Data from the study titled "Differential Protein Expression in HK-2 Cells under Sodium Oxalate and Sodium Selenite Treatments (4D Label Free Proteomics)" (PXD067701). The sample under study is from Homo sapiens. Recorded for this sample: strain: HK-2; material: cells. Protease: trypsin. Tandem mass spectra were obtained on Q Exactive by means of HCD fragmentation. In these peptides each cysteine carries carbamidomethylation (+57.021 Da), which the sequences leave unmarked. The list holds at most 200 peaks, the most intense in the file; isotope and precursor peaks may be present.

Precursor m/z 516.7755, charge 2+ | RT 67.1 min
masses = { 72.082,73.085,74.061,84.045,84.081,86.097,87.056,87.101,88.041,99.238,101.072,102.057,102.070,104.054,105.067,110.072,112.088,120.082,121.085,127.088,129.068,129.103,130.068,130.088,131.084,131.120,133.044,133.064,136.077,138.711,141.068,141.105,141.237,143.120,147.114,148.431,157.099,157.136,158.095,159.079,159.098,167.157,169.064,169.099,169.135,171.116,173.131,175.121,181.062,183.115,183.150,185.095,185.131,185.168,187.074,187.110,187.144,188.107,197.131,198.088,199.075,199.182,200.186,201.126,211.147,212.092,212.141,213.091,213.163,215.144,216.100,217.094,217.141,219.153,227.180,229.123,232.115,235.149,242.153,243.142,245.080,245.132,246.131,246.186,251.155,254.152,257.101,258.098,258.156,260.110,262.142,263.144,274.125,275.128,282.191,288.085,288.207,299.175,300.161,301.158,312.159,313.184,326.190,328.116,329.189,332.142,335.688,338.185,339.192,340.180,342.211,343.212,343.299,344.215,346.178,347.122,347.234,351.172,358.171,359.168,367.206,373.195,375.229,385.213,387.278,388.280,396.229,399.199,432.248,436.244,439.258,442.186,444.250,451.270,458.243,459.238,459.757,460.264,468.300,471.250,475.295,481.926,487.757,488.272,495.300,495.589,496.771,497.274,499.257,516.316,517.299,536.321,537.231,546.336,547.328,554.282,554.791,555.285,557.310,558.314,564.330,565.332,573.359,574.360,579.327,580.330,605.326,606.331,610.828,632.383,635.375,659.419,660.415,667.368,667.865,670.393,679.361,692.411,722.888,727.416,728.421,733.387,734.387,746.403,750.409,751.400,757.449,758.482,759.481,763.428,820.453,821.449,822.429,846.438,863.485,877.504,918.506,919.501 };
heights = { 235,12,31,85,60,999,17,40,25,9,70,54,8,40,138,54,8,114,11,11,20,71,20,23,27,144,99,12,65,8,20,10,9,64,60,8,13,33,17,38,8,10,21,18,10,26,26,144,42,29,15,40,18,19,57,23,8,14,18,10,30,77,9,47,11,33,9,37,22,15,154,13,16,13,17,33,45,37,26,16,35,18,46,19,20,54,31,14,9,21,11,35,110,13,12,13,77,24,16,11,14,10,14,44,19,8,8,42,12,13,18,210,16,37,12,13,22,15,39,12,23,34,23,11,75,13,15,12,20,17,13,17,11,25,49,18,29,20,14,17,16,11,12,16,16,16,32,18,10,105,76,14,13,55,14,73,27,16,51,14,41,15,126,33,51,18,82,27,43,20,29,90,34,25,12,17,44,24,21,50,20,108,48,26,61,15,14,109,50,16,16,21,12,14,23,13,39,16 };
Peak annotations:
72.082	imm(V)
73.085	imm(V) isotope
84.045	imm(E-H2O)
86.097	imm(L/I)
87.101	imm(L/I) isotope
102.057	a1
112.088	imm(R-NH3)
133.044	imm(C(cam))
158.095	y1-NH3
159.079	a2
169.064	b2-H2O
175.121	y1
187.074	b2
288.207	y2
300.161	b3
387.278	y3
388.280	y3 isotope
442.186	b4-H2O
573.359	y4
574.360	y4 isotope
733.387	y5
734.387	y5 isotope
Proposed peptide: EGLCWVLR
Confidence in the match: 85%
Modified residues: only the fixed ones | Precursor error: +13.7 ppm | Intensity explained: 30% | Bond coverage: 6 of 7 | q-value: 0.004 | Protein match: 5'-3' exoribonuclease 2 (XRN2, Q9H0D6) | Organism: Homo sapiens | Termini: one end was not made by the enzyme | Stretches of unproven order: E1-G2